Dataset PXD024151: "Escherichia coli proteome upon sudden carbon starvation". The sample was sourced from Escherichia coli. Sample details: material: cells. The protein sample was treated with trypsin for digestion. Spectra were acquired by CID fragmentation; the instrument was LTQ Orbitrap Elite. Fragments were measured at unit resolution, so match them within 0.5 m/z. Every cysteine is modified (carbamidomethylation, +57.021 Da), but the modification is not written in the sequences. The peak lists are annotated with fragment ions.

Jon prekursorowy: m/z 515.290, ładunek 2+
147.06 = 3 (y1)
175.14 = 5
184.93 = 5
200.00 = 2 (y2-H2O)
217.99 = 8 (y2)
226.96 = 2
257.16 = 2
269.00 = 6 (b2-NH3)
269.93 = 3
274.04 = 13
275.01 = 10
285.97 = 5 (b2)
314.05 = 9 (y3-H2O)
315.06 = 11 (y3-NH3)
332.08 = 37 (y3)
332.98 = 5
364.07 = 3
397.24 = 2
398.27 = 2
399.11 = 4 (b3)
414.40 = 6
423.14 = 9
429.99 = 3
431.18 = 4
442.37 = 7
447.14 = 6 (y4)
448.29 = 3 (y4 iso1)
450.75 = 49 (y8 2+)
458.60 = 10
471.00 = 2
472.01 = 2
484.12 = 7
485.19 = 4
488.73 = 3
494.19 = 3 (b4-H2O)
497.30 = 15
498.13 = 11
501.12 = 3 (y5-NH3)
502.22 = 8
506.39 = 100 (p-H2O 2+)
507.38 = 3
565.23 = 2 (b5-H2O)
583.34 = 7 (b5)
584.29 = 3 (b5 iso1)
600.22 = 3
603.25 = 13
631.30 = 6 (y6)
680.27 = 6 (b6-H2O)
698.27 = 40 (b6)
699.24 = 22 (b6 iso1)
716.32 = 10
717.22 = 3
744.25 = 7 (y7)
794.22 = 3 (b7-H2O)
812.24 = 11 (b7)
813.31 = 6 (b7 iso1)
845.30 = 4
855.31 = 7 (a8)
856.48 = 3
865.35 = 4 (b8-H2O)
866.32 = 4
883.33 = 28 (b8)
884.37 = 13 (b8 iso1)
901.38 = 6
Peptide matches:
  ERLLADNAK (prob. 99%)
Elemental formula: C43H76N14O15 | Matched intensity: 68% | Bonds covered: 7 of 8 | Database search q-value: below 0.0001 | Taxon: Escherichia coli | Measured neutral mass: 1028.565 Da